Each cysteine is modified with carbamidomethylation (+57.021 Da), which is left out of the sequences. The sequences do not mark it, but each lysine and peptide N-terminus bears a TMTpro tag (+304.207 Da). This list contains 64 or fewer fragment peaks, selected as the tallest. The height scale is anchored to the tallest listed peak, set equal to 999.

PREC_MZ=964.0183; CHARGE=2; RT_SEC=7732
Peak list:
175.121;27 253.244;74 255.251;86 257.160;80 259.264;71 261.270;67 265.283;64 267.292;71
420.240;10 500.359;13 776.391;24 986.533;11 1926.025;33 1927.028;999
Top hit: DCPVPLPGDGDLLVR
Est. probability: 90%
Mods: only the fixed ones; Chemical formula: C78[13C]7H140N20[15N]2O26S; Explained intensity: 71%; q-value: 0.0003; Order not fixed by the main ion series: C2-V4, P5-L6, P7-D11, L12-V14
Marked peaks: prec at 1927.028; y2-NH3 at 257.160; y1 at 175.121; b4 at 776.391; y4 at 500.359; b6 at 986.533; b1 at 420.240

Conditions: Material from Cricetulus griseus was analysed. Enzymatic digestion was performed using trypsin. MS instrument: timsTOF Pro.